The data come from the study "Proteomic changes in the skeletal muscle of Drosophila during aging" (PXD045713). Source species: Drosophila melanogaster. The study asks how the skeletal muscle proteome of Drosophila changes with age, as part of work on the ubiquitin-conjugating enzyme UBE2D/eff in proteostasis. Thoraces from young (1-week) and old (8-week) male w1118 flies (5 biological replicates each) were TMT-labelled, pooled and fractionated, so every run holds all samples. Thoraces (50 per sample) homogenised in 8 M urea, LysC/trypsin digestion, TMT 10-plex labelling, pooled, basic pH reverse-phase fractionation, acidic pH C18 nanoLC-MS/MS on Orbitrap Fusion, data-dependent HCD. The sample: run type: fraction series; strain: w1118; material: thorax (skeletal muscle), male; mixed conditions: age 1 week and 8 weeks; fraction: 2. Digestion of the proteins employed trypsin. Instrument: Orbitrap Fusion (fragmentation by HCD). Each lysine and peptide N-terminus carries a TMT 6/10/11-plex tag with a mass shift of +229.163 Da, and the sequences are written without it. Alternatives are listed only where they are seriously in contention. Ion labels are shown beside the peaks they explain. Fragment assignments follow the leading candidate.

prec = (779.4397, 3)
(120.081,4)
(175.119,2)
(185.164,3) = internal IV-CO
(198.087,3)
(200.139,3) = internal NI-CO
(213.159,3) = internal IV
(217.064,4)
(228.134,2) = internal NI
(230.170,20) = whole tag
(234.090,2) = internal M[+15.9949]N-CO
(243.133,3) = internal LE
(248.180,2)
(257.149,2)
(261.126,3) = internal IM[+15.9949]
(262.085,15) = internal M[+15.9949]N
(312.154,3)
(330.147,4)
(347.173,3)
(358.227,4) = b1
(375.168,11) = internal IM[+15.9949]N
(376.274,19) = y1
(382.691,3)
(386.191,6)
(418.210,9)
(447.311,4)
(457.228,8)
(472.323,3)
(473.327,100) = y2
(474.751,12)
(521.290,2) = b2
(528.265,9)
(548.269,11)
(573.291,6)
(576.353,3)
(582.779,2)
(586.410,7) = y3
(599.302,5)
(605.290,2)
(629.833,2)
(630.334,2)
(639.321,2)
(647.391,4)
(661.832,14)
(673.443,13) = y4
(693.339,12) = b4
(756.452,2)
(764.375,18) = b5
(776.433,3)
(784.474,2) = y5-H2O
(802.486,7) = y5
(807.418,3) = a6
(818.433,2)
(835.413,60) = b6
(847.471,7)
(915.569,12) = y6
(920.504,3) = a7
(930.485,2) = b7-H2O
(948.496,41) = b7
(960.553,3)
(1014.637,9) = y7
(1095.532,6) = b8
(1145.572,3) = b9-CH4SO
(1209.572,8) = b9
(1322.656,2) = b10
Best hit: QYGDAAIM[+15.9949]NIVLESLPK (90%)
Chemical formula: C99[13C]8H176N22[15N]2O31S | Precursor error: +4.7 ppm | Share of listed intensity explained: 73% | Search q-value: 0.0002 | Source protein: Flotillin-2 (Flo2, O61492) | Residues: 363-379 | Residues the ladder does not order: G3-D4